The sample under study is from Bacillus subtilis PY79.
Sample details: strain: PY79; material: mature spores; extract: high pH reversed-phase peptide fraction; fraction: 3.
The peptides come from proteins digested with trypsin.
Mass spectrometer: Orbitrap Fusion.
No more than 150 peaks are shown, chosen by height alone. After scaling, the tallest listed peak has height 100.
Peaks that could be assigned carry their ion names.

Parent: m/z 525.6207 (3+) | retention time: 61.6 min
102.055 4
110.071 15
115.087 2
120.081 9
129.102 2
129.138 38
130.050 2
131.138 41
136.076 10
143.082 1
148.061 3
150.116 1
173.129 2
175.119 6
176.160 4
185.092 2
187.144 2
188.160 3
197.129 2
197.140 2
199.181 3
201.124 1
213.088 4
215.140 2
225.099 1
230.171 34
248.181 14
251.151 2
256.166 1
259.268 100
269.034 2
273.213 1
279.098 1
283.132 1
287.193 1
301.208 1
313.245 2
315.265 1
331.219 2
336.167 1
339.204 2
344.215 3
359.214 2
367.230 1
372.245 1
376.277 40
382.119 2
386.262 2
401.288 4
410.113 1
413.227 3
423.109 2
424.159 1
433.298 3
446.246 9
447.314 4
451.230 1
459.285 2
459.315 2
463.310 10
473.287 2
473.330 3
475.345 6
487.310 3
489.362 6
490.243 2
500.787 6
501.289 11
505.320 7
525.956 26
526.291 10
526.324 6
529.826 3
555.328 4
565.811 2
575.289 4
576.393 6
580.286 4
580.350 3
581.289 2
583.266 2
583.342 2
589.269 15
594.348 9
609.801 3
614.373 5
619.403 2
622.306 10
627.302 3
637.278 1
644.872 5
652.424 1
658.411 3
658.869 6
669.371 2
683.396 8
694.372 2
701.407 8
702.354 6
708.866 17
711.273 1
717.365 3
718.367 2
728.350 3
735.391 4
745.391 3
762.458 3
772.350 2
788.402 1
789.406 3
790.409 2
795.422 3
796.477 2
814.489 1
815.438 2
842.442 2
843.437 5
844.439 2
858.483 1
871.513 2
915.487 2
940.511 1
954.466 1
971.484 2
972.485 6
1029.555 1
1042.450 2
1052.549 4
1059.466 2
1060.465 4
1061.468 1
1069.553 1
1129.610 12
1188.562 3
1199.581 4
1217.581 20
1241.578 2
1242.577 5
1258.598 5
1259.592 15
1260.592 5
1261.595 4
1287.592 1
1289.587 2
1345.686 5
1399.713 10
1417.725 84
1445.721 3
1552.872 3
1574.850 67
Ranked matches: unknown
Measured neutral mass: 1573.840 Da